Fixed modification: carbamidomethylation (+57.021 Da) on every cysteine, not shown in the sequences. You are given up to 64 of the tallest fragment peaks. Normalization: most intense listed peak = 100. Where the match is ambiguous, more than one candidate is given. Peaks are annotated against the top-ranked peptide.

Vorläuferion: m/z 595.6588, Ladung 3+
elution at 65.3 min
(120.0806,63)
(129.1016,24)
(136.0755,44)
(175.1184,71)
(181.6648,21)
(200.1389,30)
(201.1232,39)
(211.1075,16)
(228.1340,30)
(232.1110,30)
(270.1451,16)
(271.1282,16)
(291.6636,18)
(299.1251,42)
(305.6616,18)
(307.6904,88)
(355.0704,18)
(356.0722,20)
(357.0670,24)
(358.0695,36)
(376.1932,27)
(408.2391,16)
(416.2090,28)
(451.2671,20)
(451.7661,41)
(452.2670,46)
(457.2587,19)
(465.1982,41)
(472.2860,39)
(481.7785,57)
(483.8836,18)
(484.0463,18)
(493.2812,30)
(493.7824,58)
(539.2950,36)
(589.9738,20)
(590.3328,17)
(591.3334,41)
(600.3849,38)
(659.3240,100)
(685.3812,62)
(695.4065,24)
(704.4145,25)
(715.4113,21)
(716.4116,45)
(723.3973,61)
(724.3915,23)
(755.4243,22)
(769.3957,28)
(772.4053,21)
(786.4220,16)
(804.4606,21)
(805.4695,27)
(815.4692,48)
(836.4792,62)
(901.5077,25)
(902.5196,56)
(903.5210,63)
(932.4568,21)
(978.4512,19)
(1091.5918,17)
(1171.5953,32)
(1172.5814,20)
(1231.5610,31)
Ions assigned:
y1 +R 175.1184
y5^2 307.6904
y7 +GD 786.4220
y12^2 685.3812
y12^3 457.2587
b3 +CVR 416.2090
b5^2 +PP 305.6616
b6 +I 723.3973
b7 +L 836.4792
b10 +YGD 1171.5953
y7-NH3 769.3957
y8-NH3 932.4568
y14-NH3^2 804.4606
a2 232.1110
a6 695.4065
p-NH3^3 589.9738
imm. Y 136.0755
Leading candidate: CVRPPILYGDVSRPR
Confidence in the match: 99%
Other contenders: n/a
Molecular formula: C78H129N25O21S | Monoisotopic mass: 1783.9516 Da | Error: +1.7 ppm | Taxon: Mycobacterium tuberculosis | Measured neutral mass: 1783.955 Da | Order not shown by the fragments: C1-R3, G9-D10, V11-P14

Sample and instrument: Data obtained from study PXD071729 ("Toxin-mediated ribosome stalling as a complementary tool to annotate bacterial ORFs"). The material is from Mycobacterium tuberculosis H37Rv. The proteins had been digested by trypsin. Measured on Orbitrap Eclipse.